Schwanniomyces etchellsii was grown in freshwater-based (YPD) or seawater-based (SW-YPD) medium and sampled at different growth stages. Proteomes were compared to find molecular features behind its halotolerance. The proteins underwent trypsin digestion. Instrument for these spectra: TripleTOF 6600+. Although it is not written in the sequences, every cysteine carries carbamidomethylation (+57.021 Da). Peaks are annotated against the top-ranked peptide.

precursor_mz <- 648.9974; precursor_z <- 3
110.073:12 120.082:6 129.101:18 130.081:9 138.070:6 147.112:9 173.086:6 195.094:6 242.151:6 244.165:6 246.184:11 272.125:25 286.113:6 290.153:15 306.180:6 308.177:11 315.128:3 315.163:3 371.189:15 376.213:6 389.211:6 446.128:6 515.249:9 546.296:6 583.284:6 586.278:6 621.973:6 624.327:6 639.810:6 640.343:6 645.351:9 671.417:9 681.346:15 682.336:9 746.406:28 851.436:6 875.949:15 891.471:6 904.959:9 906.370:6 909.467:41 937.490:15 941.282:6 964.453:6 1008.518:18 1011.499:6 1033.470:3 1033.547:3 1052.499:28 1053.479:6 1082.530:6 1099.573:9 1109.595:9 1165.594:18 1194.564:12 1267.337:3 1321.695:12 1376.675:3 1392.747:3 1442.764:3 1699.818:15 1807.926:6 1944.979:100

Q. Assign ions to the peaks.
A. {"y1": 147.112, "y2": 246.184, "y6++": 376.213, "y8": 937.490, "y9": 1052.499, "y10": 1165.594, "y12": 1321.695, "y13": 1392.747, "y17++": 875.949, "y18": 1807.926, "b3": 308.177, "b8": 681.346, "b11": 1008.518, "b13": 1194.564, "b17": 1699.818, "y11-NH3++": 624.327, "H immonium": 110.073}

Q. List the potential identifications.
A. HGISTGAGVIDADYRGEVK - firm

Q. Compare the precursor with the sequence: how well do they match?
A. The m/z should be 648.9973 in theory, so the error is +0.1 ppm.

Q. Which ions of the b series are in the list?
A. b3, b8, b11, b13 and b17.

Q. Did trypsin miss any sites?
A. No cut occurred after R15, so the count is 1.